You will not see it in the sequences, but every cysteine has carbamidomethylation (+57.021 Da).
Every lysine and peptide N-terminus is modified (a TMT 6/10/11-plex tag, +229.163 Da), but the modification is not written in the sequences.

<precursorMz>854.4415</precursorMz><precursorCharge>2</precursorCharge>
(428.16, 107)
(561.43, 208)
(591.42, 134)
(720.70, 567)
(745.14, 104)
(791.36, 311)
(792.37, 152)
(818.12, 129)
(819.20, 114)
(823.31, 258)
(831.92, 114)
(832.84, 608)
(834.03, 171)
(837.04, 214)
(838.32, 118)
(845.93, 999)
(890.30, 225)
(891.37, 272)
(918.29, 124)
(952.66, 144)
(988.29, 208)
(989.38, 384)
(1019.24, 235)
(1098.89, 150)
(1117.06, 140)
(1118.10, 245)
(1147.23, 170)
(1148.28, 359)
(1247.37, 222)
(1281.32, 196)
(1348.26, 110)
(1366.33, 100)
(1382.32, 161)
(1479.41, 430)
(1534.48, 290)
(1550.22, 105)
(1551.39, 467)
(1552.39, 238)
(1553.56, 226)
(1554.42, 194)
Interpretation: PTYEAVQEVTGER [secure, 99%]
Modified residues: only the fixed ones
Theoretical neutral mass: 1706.8678 Da
Error: +0.4 ppm
Observed mass: 1706.868 Da
Interpreted peaks:
m/z 428.16: b2
m/z 561.43: y5
m/z 591.42: b3
m/z 791.36: b5
m/z 792.37: b5 isotope
m/z 818.12: y7
m/z 890.30: b6
m/z 988.29: y9

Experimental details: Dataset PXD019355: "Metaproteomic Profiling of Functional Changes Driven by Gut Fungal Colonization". Sampled organism(s): Mus musculus. Conditions of this sample: material: jejunal tissue. Protease: trypsin. Instrument used: Orbitrap Fusion Lumos. Fragmentation used: CID. Expect fragment mass errors of up to 0.5 m/z.